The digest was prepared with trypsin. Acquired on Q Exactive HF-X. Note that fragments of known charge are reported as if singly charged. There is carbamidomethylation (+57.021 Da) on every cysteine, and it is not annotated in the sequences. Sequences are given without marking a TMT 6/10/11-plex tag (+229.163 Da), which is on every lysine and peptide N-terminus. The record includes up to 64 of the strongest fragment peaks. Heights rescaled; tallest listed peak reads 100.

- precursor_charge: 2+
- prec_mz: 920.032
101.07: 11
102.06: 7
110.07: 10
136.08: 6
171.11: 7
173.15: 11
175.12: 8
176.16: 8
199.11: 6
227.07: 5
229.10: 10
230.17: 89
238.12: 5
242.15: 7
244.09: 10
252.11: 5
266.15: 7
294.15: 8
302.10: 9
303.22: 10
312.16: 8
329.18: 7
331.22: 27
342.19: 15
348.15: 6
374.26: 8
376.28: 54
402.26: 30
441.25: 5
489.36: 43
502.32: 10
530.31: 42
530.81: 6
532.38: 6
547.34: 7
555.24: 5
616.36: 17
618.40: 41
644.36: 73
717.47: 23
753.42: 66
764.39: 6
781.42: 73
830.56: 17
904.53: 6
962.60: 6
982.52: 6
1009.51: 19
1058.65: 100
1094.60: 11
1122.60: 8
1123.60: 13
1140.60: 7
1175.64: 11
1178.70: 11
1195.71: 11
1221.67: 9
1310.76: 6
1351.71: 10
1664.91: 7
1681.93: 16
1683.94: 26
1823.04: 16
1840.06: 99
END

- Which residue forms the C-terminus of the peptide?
  Residue: lysine (K).

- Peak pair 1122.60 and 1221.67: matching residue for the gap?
  The gap comes to 99.07. The residue that fits is valine (V), residue mass 99.07.

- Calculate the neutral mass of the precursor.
  That works out to 1838.049 Da: (m/z − 1.00728) × 2.

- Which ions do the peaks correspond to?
  376.28 -> y1 +K | 489.36 -> y2 +L | 618.40 -> y3 +E | 717.47 -> y4 +V | 830.56 -> y5 +L | 1058.65 -> y7 +PM | 1195.71 -> y8 +H | 331.22 -> b1 +T | 402.26 -> b2 +A | 530.31 -> b3 +Q | 644.36 -> b4 +N | 781.42 -> b5 +H | 1009.51 -> b7 +PM | 1122.60 -> b8 +L | 1221.67 -> b9 +V | 764.39 -> b5-NH3 | 303.22 -> a1 | 374.26 -> a2 | 502.32 -> a3 | 616.36 -> a4 | 753.42 -> a5 | 1094.60 -> a8 | 229.10 -> int. PM | 252.11 -> int. NH | 342.19 -> int. PML | 441.25 -> int. PMLV | 101.07 -> immonium Q | 102.06 -> immonium E | 110.07 -> immonium H | 230.17 -> whole tag

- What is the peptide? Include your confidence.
  TAQNHPMLVELK
Confidence: 0.99